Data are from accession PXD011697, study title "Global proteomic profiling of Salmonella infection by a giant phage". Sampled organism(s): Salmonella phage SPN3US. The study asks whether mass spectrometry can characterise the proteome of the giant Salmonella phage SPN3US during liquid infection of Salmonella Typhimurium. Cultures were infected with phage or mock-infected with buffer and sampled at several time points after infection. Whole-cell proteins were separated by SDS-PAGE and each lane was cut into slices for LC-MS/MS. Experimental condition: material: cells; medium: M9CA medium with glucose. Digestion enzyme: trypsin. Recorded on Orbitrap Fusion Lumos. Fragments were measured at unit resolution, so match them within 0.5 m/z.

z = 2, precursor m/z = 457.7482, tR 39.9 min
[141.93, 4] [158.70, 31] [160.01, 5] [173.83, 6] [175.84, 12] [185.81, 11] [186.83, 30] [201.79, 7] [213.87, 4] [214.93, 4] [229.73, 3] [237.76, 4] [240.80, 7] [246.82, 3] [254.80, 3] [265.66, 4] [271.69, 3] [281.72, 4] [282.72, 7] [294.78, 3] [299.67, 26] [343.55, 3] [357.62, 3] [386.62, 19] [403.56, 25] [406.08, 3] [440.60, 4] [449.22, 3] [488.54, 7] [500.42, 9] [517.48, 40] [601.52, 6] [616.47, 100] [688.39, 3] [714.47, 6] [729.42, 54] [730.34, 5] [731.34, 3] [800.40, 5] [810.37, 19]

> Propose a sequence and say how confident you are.
NAIVNPMR
Certainty: 99%

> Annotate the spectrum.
[(403.56, "y3"), (517.48, "y4"), (616.47, "y5"), (729.42, "y6"), (500.42, "y4-NH3"), (730.34, "y6 iso1")]

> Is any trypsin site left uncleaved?
Missed cleavages: none.

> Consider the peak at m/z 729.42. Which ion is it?
The peak at m/z 729.42 belongs to y6, i.e. the last 6 residues (IVNPMR), charge 1+.

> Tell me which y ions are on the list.
y3, y4, y5 and y6.